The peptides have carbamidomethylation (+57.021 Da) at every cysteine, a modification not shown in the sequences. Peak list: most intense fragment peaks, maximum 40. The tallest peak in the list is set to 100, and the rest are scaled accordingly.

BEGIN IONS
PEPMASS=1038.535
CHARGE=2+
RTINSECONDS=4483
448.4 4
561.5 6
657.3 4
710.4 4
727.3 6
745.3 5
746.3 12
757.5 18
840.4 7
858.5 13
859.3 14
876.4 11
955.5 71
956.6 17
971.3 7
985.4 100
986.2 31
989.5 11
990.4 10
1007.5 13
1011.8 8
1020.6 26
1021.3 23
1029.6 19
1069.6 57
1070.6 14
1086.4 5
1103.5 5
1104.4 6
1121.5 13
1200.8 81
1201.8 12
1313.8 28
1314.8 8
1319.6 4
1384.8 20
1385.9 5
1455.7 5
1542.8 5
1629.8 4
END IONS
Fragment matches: y4 at 448.4, y5 at 561.5, y7 at 757.5, y8 at 858.5, y9 at 955.5, y10 at 1069.6, y11 at 1200.8, y12 at 1313.8, y12²⁺ at 657.3, y13 at 1384.8, y14 at 1455.7, y15 at 1542.8, y16 at 1629.8, b10 at 876.4, b11 at 1007.5, b12 at 1121.5, b14 at 1319.6, b9-H2O at 745.3, b9-NH3 at 746.3, b11-H2O at 989.5, b12-H2O at 1103.5, b12-NH3 at 1104.4, b10-NH3 or y17²⁺ at 859.3, precursor-H2O²⁺ at 1029.6, y9+i at 956.6, y10+i at 1070.6, y11+i at 1201.8, y12+i at 1314.8, y13+i at 1385.9
Top candidate: QGSSSSSAAIMNPTPVLTVTK (99%)
Calculated mass: 2075.0569 Da
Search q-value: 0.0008
Protein: Serine/threonine-protein phosphatase 2A 56 kDa regulatory subunit delta isoform (RTS1, P38903)
Position in protein: 141-161
Precursor neutral mass: 2075.055 Da
Residues the ladder does not order: Q1-S5, P15-V16, T18-K21

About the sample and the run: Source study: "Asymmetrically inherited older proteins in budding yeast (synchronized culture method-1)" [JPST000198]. Taxon: Saccharomyces cerevisiae. Recorded for this sample: material: mother cells; treatment: alpha-factor synchronization; time: one cell cycle after G1 release; fraction: fraction 22. The protein sample was treated with trypsin for digestion. MS instrument: LTQ Orbitrap. MS2 resolution: low (0.5 m/z tolerance).